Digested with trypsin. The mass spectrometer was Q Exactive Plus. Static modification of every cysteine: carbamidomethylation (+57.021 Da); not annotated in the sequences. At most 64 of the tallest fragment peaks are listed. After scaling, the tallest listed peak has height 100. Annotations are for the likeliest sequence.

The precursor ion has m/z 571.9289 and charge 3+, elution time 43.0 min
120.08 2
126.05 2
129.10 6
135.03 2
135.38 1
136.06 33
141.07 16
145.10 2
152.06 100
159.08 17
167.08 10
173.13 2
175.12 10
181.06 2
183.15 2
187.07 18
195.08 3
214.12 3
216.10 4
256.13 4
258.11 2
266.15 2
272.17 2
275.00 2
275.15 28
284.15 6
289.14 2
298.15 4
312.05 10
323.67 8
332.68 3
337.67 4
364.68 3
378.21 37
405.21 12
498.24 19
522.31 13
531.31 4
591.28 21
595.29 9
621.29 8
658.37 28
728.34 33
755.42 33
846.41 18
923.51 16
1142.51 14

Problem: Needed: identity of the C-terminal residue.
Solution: Arginine, R.

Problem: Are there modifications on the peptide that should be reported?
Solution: No, nothing to report.

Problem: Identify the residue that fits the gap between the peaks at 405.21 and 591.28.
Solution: The residue mass of tryptophan (W) is 186.08, which matches the gap of 186.07.

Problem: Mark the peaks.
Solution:
| m/z | ion |
|---|---|
| 175.12 | y1 +R |
| 405.21 | y3 +TE |
| 591.28 | y4 +W |
| 728.34 | y5 +H |
| 364.68 | y5^2+ |
| 1142.51 | y8 +NNW |
| 621.29 | y9^2+ +V |
| 187.07 | b2 +AD |
| 258.11 | b3 +A |

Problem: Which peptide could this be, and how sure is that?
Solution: ADATNVNNWHWTER [secure]

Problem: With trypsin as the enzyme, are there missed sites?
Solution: There are none.

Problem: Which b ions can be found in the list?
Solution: b2 and b3.

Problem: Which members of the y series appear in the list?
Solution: y1, y3, y4, y5, y8 and y9.

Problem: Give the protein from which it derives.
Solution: Activator of 90 kDa heat shock protein ATPase homolog 1 (AHSA1, O95433), residues 17 to 30.